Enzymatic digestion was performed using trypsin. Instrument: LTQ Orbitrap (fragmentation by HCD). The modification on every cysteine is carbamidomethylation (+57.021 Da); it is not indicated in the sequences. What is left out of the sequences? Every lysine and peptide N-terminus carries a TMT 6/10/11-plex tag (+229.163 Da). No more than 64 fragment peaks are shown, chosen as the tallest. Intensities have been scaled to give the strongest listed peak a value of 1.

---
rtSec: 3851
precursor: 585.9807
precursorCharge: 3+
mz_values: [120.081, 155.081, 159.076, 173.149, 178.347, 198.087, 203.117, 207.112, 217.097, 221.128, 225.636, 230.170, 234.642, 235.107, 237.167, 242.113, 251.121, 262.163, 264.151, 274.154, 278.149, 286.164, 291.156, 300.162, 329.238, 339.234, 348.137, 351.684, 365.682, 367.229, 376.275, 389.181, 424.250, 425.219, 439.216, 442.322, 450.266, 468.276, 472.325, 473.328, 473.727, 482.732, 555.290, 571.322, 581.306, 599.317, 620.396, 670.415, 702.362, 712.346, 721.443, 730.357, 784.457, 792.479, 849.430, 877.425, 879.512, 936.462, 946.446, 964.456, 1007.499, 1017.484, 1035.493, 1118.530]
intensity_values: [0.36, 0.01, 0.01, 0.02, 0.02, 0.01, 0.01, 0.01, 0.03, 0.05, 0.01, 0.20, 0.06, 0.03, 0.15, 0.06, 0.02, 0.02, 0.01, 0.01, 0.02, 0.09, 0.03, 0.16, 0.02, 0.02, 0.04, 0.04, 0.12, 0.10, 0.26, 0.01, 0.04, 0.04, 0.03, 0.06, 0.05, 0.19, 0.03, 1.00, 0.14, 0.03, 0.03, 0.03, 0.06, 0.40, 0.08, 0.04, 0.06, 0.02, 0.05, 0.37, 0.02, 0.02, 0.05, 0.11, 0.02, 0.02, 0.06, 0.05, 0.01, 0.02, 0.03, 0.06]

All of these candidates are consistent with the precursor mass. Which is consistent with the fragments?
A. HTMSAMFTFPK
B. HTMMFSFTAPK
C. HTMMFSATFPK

Option: C; peptide: HTMMFSATFPK. Matched b and y ions by option: 11 for A, 16 for B and 19 for C.

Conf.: 0.99
Fragment matches:
mz,ion
120.081,immonium F
159.076,SA internal
207.112,FS-CO internal
217.097,FS-H2O internal
225.636,b2-H2O++
230.170,cleaved tag
234.642,b2++
235.107,FS internal
237.167,y2++
291.156,b3-H2O++
300.162,b3++
339.234,a1
365.682,b4++
367.229,b1
376.275,y1
439.216,b5++
450.266,b2-H2O
468.276,b2
473.328,y2
473.727,b6-H2O++
482.732,b6++
571.322,a3
581.306,b3-H2O
599.317,b3
620.396,y3
702.362,a4
712.346,b4-H2O
721.443,y4
730.357,b4
792.479,y5
849.430,a5
877.425,b5
879.512,y6
936.462,a6
946.446,b6-H2O
964.456,b6
1007.499,a7
1017.484,b7-H2O
1035.493,b7
1118.530,b8-H2O